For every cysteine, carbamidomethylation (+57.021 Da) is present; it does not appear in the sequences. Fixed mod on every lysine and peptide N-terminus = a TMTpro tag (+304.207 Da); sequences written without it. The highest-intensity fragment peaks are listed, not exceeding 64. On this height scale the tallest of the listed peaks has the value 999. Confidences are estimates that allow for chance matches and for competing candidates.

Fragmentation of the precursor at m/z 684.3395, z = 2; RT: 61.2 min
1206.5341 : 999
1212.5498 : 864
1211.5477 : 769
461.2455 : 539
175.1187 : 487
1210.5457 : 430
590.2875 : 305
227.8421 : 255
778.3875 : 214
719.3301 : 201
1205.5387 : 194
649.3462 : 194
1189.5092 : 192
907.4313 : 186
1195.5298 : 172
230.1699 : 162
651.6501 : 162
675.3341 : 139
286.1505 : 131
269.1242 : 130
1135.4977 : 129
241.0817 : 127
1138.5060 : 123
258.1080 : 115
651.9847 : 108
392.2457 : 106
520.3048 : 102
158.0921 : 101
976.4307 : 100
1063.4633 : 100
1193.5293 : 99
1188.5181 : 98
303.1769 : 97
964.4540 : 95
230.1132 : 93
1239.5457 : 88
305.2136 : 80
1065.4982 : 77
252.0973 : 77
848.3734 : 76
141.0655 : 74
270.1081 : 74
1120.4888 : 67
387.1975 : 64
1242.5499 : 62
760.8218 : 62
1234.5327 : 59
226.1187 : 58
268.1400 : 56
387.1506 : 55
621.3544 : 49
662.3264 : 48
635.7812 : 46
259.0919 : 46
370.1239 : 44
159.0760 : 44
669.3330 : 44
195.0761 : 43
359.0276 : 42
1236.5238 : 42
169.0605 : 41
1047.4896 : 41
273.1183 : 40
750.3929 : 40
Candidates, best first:
#1 SQEEEGTQR | very high, 99%
Monoisotopic mass: 1366.6649 Da | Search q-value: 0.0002 | Protein match: Unconventional myosin-Vc (MYO5C, Q9NQX4) | Location: 1253-1261 | Observed mass: 1366.664 Da | Order not fixed by the main ion series: none
Fragment annotation: 158.09: y1-NH3 | 175.12: y1 | 286.15: y2-NH3 | 303.18: y2 | 305.21: intact tag | 387.15: int QEE | 387.20: y3-NH3 | 392.25: b1 | 461.25: y4 | 520.30: b2 | 590.29: y5 | 621.35: a3 | 649.35: b3 | 675.33: precursor-H2O^2 | 719.33: y6 | 750.39: a4 | 778.39: b4 | 848.37: y7 | 907.43: b5 | 964.45: b6 | 976.43: y8 | 1047.49: b7-H2O | 1065.50: b7

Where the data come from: Sample source (organism): Homo sapiens. Conditions of this sample: method: TMTpro 18-plex, Orbitrap HCD MS2. Proteolysis was carried out with trypsin. Fragmentation mode: HCD.